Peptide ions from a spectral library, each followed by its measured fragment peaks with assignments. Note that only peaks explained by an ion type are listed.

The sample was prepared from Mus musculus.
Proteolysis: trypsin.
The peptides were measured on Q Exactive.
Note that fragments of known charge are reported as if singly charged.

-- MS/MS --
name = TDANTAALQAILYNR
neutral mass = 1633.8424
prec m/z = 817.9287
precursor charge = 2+
136.076 / 65 <Imm-Y>
145.097 / 41 <TA-CO internal>
158.092 / 133 <y1-NH3+>
173.092 / 48 <TA internal>
175.119 / 341 <y1+>
186.088 / 100 <AN internal>
187.071 / 40 <DA internal>
189.087 / 169 <a2+>
198.087 / 162 <NT-H2O internal>
199.072 / 52 <b2-H2O+>
200.103 / 70 <QA internal>
216.099 / 334 <NT internal>
217.082 / 955 <b2+>
269.125 / 309 <ANT-H2O internal>
270.109 / 222 <b3-H2O+>
272.135 / 266 <y2-NH3+>
287.136 / 112 <ANT internal>
288.120 / 115 <b3+>
289.163 / 247 <y2+>
313.186 / 251 <ALQ internal>
402.164 / 116 <b4+>
435.201 / 65 <y3-NH3+>
452.228 / 403 <y3+>
485.201 / 112 <b5-H2O+>
557.223 / 81 <b6-NH3+>
565.312 / 736 <y4+>
574.252 / 64 <b6+>
678.394 / 216 <y5+>
749.432 / 690 <y6+>
877.490 / 885 <y7+>
990.576 / 1000 <y8+>
1061.616 / 764 <y9+>
1233.686 / 223 <y11+>
How sure: 99%